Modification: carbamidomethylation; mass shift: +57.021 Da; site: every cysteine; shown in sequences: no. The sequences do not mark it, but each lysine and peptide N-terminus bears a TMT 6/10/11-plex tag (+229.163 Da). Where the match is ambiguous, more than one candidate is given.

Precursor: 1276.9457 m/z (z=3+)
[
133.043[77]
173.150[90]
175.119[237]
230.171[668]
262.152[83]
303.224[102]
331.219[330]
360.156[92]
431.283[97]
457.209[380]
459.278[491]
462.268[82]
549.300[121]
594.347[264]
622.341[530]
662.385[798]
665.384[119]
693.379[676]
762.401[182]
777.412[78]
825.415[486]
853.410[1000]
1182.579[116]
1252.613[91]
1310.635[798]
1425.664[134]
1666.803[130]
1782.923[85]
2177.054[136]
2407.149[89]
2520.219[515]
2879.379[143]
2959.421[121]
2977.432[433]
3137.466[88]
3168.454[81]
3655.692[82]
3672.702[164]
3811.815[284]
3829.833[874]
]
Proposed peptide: TQYACPPFDLTECSFKDGAGNSFDLSSLSR
Confidence in the match: firm
Modified residues: only the fixed ones
Elemental formula: C161[13C]8H256N40[15N]2O55S2
Backbone bonds with an ion: 19 of 29
Source protein: Cation-independent mannose-6-phosphate receptor (IGF2R, P11717)
Residues: 1357-1386
Taxon: Homo sapiens
Precursor neutral mass: 3827.815 Da
Order not shown by the fragments: P7-D9, T11-E12, C13-F15, G18-A19, G20-F23, S27-L28
Peak annotations: 133.043 imm C(cam); 175.119 y1; 230.171 cleaved tag; 262.152 y2; 303.224 a1; 331.219 b1; 360.156 int. PFD; 431.283 a2; 457.209 int. PPFD; 459.278 b2; 462.268 y4; 549.300 y5; 594.347 a3; 622.341 b3; 662.385 y6; 665.384 a4; 693.379 b4; 777.412 y7; 825.415 a5; 853.410 b5; 1182.579 y11; 1310.635 y13; 1425.664 y14; 1782.923 y15; 2177.054 y18; 2407.149 y20; 2520.219 y21; 2879.379 y24; 2959.421 y25-NH3

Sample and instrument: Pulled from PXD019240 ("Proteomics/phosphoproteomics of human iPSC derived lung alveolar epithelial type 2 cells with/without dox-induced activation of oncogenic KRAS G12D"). In terms of species, the sample is from Homo sapiens. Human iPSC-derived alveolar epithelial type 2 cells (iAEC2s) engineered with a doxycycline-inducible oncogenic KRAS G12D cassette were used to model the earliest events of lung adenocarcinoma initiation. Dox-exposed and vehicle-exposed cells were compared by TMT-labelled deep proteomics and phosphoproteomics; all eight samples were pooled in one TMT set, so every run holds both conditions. Sample conditions: strain: iPSC line with NKX2-1 GFP and SFTPC tdTomato reporters; material: iPSC-derived alveolar epithelial type 2 cells; genotype: doxycycline-inducible KRAS G12D in AAVS1; extract: whole proteome; tmt mix: doxycycline vs vehicle. Protease: trypsin. Analysis was carried out on Q Exactive HF-X. The peak lists were processed by MaxQuant, which moves fragments of known charge to their 1+ m/z.